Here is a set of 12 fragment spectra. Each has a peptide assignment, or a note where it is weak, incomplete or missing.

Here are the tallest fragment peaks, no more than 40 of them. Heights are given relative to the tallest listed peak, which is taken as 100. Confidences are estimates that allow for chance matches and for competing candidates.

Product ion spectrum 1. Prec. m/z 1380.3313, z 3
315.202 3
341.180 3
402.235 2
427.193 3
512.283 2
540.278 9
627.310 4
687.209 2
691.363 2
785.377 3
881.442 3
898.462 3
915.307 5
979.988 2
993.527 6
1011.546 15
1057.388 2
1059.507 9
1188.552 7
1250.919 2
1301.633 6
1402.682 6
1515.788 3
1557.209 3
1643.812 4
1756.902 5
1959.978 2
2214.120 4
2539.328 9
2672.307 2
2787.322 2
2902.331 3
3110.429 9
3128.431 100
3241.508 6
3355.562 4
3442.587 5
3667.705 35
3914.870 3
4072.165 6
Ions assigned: 315.20 -> y3 +PAK, 402.24 -> y4 +S, 691.36 -> y7 +STT, 1059.51 -> y11, 1188.55 -> y12 +E, 1301.63 -> y13 +L, 1402.68 -> y14 +T, 1643.81 -> y16 +QL, 1756.90 -> y17 +L, 979.99 -> y19^2+ +SD, 2214.12 -> y22 +AAL, 2672.31 -> y26, 2787.32 -> y27 +D, 2902.33 -> y28 +D, 3128.43 -> y30 +PE, 3241.51 -> y31 +I, 3355.56 -> y32 +N, 3442.59 -> y33 +S, 3667.71 -> y35 +PQ, 898.46 -> b9, 1011.55 -> b10 +I, 3110.43 -> y30-H2O, 881.44 -> b9-NH3, 993.53 -> b10-H2O, 427.19 -> int(PQSN), 540.28 -> int(PQSNI), 687.21 -> int(PEDDDD)
Sequence: ILSASPQSNIPEDDDDIDAALSDLQLTLEGSSHSTTSPAK
Chance of being right: 99%
PTMs: none | Molecular formula: C173H280N46O71 | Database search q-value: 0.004

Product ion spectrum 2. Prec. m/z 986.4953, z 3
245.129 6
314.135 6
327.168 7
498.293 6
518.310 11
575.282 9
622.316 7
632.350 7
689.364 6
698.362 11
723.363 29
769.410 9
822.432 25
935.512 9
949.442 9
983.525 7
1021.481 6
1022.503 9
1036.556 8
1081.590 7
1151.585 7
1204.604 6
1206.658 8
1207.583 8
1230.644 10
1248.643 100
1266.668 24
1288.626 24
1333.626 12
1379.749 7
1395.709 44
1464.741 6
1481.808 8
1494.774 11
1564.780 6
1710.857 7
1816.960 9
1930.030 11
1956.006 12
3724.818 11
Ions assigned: none made
Sequence: unknown

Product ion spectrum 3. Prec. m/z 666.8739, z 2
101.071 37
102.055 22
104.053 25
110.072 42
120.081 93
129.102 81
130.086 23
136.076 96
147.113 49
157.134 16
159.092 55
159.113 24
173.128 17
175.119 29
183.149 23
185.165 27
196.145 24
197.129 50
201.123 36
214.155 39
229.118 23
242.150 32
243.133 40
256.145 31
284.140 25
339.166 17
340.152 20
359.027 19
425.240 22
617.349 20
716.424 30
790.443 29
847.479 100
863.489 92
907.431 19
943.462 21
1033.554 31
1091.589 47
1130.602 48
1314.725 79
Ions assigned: none made
Sequence: unassigned

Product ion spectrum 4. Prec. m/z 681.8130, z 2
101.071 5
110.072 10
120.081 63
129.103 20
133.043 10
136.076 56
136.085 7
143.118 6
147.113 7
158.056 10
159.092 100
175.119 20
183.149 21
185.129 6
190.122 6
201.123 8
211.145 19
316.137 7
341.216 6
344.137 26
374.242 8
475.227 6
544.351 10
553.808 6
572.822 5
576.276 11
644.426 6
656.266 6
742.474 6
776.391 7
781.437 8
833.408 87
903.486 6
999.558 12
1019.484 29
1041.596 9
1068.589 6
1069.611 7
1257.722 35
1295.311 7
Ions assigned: none made
Sequence: no reliable match

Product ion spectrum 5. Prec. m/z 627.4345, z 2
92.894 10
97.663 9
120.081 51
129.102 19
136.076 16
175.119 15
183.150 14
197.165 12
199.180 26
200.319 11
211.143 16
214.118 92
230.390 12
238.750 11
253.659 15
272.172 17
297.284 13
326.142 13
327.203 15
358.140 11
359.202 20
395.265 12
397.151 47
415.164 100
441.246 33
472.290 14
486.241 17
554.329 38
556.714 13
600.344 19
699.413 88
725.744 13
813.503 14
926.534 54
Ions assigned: none made
Sequence: no peptide assigned

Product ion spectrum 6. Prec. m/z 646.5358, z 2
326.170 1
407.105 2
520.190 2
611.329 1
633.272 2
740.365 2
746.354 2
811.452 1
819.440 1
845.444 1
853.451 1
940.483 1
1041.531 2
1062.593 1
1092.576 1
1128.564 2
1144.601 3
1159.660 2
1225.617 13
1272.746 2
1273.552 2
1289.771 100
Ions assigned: none made
Sequence: unknown

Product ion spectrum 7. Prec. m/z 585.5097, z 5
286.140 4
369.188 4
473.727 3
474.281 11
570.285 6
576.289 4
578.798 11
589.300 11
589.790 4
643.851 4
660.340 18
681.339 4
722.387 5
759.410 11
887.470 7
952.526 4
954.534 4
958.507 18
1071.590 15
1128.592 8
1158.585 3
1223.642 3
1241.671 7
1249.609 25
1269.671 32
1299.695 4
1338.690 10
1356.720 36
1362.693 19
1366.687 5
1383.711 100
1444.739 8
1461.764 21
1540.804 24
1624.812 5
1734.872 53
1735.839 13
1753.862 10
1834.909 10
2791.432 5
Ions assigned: 474.28 -> y4, 589.30 -> y5 +D, 660.34 -> y6 +A, 759.41 -> y7 +V, 887.47 -> y8 +Q, 958.51 -> y9 +A, 1071.59 -> y10 +I, 1299.70 -> y12 +EV, 1356.72 -> y13 +G, 722.39 -> y14^2+ +S, 1540.80 -> y15 +P, 369.19 -> b3 +RPD, 473.73 -> b8^2+, 578.80 -> b10^2+ +PI, 1269.67 -> b11 +L, 1383.71 -> b12 +N, 1624.81 -> b15 +PSG, 1753.86 -> b16 +E, 570.29 -> b10-NH3^2+, 1366.69 -> b12-NH3, 1735.84 -> b16-H2O, 1834.91 -> b17-H2O, 1241.67 -> a11, 286.14 -> int(GEV)
Sequence: RPDGNYSRPILNPSGEVIAQVADGNRK
Chance of being right: 99%
PTMs: none | Molecular formula: C124H203N41O41 | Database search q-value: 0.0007

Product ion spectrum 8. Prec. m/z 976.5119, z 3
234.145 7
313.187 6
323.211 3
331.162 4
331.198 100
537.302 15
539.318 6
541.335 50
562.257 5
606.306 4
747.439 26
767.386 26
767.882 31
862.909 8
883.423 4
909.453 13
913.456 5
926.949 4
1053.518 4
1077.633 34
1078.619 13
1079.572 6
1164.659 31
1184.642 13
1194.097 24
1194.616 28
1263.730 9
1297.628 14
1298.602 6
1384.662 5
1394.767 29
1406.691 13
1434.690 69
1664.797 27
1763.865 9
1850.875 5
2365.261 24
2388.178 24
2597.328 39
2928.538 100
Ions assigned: 234.15 -> y2 +SK, 331.20 -> y3 +P, 541.34 -> y5 +PI, 1077.63 -> y10, 539.32 -> y10^2+, 1164.66 -> y11 +S, 1263.73 -> y12 +V, 1394.77 -> y13 +M, 562.26 -> b6, 909.45 -> b9 +PIH, 1053.52 -> b11 +GS, 1297.63 -> b13 +PF, 1434.69 -> b14 +H, 767.39 -> b15^2+ +V, 1664.80 -> b16 +M, 1763.87 -> b17 +V, 1194.10 -> b23^2+, 2597.33 -> b25 +PI, 313.19 -> y3-H2O, 1406.69 -> a14, 537.30 -> int(PPKVD), 767.88 -> b15^2+ iso1
Sequence: VGYGGQPIHGSPFHVMVSPPKVDPIPSK
Chance of being right: 90%
PTMs: none | Molecular formula: C135H207N35O36S | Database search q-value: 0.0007

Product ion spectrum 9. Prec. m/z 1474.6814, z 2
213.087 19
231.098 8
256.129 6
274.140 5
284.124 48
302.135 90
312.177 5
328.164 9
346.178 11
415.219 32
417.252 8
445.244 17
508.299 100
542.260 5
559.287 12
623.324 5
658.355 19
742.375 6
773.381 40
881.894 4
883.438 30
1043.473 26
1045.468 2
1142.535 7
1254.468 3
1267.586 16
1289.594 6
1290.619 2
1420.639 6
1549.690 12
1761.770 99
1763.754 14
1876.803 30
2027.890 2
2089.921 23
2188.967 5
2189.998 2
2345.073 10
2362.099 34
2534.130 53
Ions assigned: 312.18 -> y2 +HR, 508.30 -> y4 +PV, 623.32 -> y5 +D, 883.44 -> y7 +PY, 1043.47 -> y8 +C[Carbamidomethyl], 1142.54 -> y9 +V, 1289.59 -> y10 +F, 1420.64 -> y11 +M, 1549.69 -> y12 +E, 1761.77 -> y14 +PD, 1876.80 -> y15 +D, 2089.92 -> y17 +NV, 1045.47 -> y17^2+, 2188.97 -> y18 +V, 2534.13 -> y21 +PTF, 1267.59 -> y21^2+, 231.10 -> b2 +[Acetyl]-ST, 302.14 -> b3 +A, 415.22 -> b4 +I, 213.09 -> b2-H2O, 284.12 -> b3-H2O, 742.38 -> b7-H2O, 274.14 -> a3, 328.16 -> int(PTF-H2O), 346.18 -> int(PTF), 445.24 -> int(PTFV), 559.29 -> int(PTFVN), 658.36 -> int(PTFVNV)
Sequence: [Acetyl]-STAIPTFVNVDPDEMFVC[Carbamidomethyl]PYDPVHR
Chance of being right: 99%
PTMs: acetylation on the N-terminus and carbamidomethylation on C18 | Molecular formula: C132H194N32O41S2 | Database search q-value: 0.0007

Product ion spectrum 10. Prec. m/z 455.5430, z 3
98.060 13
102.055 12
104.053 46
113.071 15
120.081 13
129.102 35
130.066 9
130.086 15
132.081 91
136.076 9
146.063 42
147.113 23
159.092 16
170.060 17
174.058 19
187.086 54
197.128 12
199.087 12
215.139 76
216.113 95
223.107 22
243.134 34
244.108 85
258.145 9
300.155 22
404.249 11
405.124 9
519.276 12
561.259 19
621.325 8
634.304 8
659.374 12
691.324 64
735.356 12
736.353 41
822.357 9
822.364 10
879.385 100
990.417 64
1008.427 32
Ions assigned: 147.11 -> y1 +K, 404.25 -> y3 +KE, 519.28 -> y4 +D, 634.30 -> y5 +D, 691.32 -> y6 +G, 822.36 -> y7 +M, 879.39 -> y8 +G, 1008.43 -> y9 +E, 561.26 -> y10^2+ +L, 244.11 -> b2 +GW, 129.10 -> y1-H2O, 130.09 -> y1-NH3, 258.15 -> y2-H2O, 130.07 -> y2-NH3^2+, 990.42 -> y9-H2O, 216.11 -> a2, 215.14 -> int(LE-CO), 243.13 -> int(LE), 300.16 -> int(LEG), 102.06 -> immonium E, 104.05 -> immonium M, 159.09 -> immonium W
Sequence: GWLEGMGDDKEK
Chance of being right: 99%
PTMs: none | Molecular formula: C58H89N15O21S | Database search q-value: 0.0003

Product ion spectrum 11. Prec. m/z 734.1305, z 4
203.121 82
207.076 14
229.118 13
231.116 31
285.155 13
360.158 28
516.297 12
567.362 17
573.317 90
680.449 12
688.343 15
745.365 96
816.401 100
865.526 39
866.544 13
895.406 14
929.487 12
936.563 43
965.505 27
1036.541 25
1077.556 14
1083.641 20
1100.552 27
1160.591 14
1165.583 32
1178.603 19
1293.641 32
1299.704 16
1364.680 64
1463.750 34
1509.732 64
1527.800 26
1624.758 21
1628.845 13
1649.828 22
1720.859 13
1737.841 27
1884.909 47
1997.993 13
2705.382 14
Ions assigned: 516.30 -> y4, 573.32 -> y5 +G, 688.34 -> y6 +D, 745.37 -> y7 +G, 816.40 -> y8 +A, 929.49 -> y9 +I, 1100.55 -> y11 +GN, 965.51 -> b9, 1036.54 -> b10 +A, 1165.58 -> b11 +E, 1293.64 -> b12 +Q, 1364.68 -> b13 +A, 1463.75 -> b14 +V, 1649.83 -> b15 +W, 1720.86 -> b16 +A, 285.16 -> int(NVA)
Sequence: LLSSVHDNVAEQAVWALGNIAGDGPLMR
Chance of being right: 99%
PTMs: none | Molecular formula: C128H205N37O40S | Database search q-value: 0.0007

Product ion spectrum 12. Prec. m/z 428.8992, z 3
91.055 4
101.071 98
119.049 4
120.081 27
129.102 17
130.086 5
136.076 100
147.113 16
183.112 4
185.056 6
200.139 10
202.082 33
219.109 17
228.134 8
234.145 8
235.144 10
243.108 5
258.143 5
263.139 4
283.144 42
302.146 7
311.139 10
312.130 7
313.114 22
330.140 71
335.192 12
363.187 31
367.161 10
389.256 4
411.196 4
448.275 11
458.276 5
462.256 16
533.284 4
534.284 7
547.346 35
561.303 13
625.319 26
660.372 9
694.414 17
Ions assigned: 147.11 -> y1 +K, 363.19 -> y3 +SE, 462.26 -> y4 +V, 625.32 -> y5 +Y, 389.26 -> b3 +KFL, 561.30 -> b5 +DG, 660.37 -> b6 +V, 129.10 -> y1-H2O, 130.09 -> y1-NH3, 258.14 -> y2-H2O, 120.08 -> immonium F, 136.08 -> immonium Y
Sequence: KFLDGVYVSEK
Chance of being right: 99%
PTMs: none | Molecular formula: C60H93N13O18 | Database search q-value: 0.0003

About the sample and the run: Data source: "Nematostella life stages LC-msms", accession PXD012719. In terms of species, the sample is from Nematostella vectensis. The digestion used trypsin. Instrument of acquisition: Q Exactive. The software merged each recognised isotope cluster into one peak at charge 1.